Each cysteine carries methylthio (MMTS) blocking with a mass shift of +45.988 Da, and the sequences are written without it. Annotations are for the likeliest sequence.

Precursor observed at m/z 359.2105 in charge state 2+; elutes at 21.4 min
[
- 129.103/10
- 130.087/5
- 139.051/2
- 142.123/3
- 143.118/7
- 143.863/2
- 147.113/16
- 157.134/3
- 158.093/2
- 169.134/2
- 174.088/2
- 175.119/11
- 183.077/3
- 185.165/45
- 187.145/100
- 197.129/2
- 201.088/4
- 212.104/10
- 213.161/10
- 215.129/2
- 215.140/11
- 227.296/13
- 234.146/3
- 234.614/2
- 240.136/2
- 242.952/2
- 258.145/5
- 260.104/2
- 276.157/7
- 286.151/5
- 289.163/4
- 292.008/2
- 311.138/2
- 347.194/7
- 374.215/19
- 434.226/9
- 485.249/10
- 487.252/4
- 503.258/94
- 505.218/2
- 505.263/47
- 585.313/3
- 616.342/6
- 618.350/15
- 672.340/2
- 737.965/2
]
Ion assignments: y1 = 147.113 | y2 = 276.157 | y3 = 347.194 | y4 = 434.226 | y5 = 505.263 | y6 = 618.350 | b2 = 213.161 | y1-H2O = 129.103 | y1-NH3 = 130.087 | y2-H2O = 258.145 | y5-H2O = 487.252 | a2 = 185.165
Best match: VIASAEK (high, 99%)
Error: -0.6 ppm
Backbone bonds with an ion: 6 of 6
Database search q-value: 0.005
Observed mass: 716.406 Da
Stretches of unproven order: none

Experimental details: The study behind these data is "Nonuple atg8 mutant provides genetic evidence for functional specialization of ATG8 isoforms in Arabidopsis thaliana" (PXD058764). Material from Arabidopsis thaliana was analysed. Digestion of the proteins employed trypsin. Fragmentation was carried out by HCD, with Orbitrap Exploris 480 as the instrument.